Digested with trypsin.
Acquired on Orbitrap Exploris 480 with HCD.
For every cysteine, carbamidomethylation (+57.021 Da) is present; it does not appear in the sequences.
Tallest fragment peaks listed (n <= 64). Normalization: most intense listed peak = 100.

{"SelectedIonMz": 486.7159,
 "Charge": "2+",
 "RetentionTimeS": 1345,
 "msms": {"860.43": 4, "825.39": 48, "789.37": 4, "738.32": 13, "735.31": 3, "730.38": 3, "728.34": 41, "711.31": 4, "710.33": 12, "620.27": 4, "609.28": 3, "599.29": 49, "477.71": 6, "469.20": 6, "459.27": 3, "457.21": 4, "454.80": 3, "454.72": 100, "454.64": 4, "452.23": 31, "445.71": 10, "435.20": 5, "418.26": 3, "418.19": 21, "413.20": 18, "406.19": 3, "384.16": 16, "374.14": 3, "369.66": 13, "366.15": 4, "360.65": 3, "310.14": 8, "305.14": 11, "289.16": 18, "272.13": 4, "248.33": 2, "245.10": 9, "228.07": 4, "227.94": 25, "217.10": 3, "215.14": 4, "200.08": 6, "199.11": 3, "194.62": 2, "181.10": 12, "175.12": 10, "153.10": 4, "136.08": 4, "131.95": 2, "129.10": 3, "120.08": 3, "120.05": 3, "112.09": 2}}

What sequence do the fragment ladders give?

In neutral form, the 2+ precursor at m/z 486.7159 has a mass of 971.417 Da.

Stepping through the y ions from the C-terminus, beginning from water plus a proton (19.018):
y1 175.12: +156.10 = R
y2 289.16: +114.04 = N
y3 452.23: +163.07 = Y
y4 599.29: +147.06 = F
y5 728.34: +129.05 = E
y6 825.39: +97.05 = P
Whole peptide (MH+) minus the last y ion: 147.03 = M(+15.99)

Beginning at a proton (1.007), read the b ions from the N-terminus:
b2 245.10: +244.09 = a gap (could be M(+15.99) + P, in either order)
b3 374.14: +129.04 = E

Answer: the peptide is M(ox)PEFYNR, with calculated mass 971.417 Da.

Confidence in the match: very high
Explained peaks:
112.09,immonium R-NH3
120.05,a1
120.08,immonium F
136.08,immonium Y
175.12,y1
181.10,b2-CH4SO
217.10,a2
245.10,b2
272.13,y2-NH3
289.16,y2
310.14,b3-CH4SO
374.14,b3
413.20,y6^2
435.20,y3-NH3
452.23,y3
454.72,prec-CH4SO^2
457.21,b4-CH4SO
477.71,prec-H2O^2
599.29,y4
620.27,b5-CH4SO
710.33,y5-H2O
711.31,y5-NH3
728.34,y5
825.39,y6